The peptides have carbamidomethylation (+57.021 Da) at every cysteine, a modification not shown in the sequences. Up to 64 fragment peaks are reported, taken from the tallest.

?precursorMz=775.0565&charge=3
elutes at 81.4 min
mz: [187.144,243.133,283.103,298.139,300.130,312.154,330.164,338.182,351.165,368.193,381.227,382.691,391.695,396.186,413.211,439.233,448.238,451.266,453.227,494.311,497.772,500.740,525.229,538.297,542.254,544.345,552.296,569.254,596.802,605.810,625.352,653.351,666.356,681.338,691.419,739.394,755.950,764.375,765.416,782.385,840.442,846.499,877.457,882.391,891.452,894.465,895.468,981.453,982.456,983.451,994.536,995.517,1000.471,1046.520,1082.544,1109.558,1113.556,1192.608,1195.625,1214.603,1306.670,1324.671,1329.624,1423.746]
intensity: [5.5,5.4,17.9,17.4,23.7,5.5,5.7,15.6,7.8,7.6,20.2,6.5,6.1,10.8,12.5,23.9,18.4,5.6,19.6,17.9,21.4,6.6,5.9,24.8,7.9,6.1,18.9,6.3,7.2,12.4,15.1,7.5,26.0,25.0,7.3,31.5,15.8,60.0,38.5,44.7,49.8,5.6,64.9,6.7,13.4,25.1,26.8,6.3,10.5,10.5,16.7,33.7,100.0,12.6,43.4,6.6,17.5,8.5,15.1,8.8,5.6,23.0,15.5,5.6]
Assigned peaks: y2 at 338.182; y3 at 451.266; y4 at 538.297; y5 at 666.356; y6 at 765.416; y7 at 894.465; y8 at 995.517; y9 at 1082.544; y10 at 1195.625; y11 at 1324.671; y12 at 1423.746; y15++ at 891.452; b2 at 300.130; b3 at 413.211; b4 at 542.254; y11-H2O at 1306.670; b2-NH3 at 283.103; b3-NH3 at 396.186; b4-NH3 at 525.229; b7-H2O at 882.391; b8-H2O at 981.453; internal TVE-H2O at 312.154; internal TVE at 330.164; y7 isotope at 895.468
Candidate: [Carbamyl]-QQLEEQTVELSTEVQSLYR (90%)
Modified residues: carbamylation on the N-terminus
Chemical formula: C98H159N27O38
Mass error: +5.9 ppm
Share of listed intensity explained: 34%
Bonds covered: 14 of 18
From protein: DNA repair protein RAD50 (RAD50, Q92878)
Organism: Homo sapiens
Observed mass: 2322.148 Da
Stretches of unproven order: Q1-Q2, E5-T7, Y18-R19

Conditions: Organism: Homo sapiens. The sample: strain: BT-474; material: cultured breast cancer cells; extract: full proteome, hydrophilic strong anion exchange fractionation; fraction: 18. The sample was digested using trypsin. MS/MS fragmentation: HCD.